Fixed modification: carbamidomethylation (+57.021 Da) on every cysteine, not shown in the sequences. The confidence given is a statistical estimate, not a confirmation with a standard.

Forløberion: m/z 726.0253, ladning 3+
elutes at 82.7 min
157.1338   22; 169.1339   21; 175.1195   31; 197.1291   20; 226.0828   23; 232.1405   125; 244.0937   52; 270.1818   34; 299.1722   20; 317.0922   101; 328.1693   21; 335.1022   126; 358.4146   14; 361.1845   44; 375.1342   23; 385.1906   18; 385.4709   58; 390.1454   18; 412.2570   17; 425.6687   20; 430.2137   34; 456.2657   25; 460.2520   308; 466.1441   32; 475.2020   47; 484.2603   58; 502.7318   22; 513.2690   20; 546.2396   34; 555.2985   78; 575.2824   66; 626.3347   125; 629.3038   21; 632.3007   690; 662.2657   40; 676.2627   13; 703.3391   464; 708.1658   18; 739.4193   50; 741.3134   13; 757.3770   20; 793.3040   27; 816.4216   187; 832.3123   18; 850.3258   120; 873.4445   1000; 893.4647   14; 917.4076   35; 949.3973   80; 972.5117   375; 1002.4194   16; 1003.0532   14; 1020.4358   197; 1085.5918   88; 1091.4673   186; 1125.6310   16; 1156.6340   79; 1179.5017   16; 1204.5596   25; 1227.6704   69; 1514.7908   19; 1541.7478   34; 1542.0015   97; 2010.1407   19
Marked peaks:
| m/z | ion |
|---|---|
| 169.1339 | internal-PV-CO |
| 175.1195 | y1 |
| 197.1291 | internal-PV |
| 232.1405 | y2 |
| 244.0937 | internal-AGD |
| 270.1818 | internal-IVG |
| 299.1722 | internal-GVAA |
| 317.0922 | b3-H2O |
| 328.1693 | internal-MPV |
| 335.1022 | b3 |
| 361.1845 | y3 |
| 385.1906 | internal-PVMG |
| 460.2520 | y4 |
| 466.1441 | b4 |
| 484.2603 | internal-PVMGV |
| 555.2985 | internal-PVMGVA |
| 575.2824 | y5 |
| 632.3007 | y6 |
| 662.2657 | b6 |
| 703.3391 | y7 |
| 793.3040 | b7 |
| 816.4216 | y8 |
| 832.3123 | b8-H2O |
| 850.3258 | b8 |
| 873.4445 | y9 |
| 949.3973 | b9 |
| 972.5117 | y10 |
| 1002.4194 | b10-H2O |
| 1020.4358 | b10 |
| 1085.5918 | y11 |
| 1091.4673 | b11 |
| 1156.6340 | y12 |
| 1204.5596 | b12 |
| 1227.6704 | y13 |
| 1514.7908 | y16 |
Leading candidate: SSCMPVMGVAAIVGLAGDVEGR [99%]
Mods: only the fixed ones; Molecular formula: C90H154N26O30S3; Theoretical neutral mass: 2175.0486 Da; Explained intensity: 85%; Backbone bonds with an ion: 18 of 21; Protein: Chemotaxis protein CheX (cheX, A0A0B7GUY3); Stretches of unproven order: S1-C3, P5-V6

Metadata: Conditions of this sample: organism: Treponema phagedenis; material: cell pellet. Protease used: trypsin. Which instrument? Q Exactive.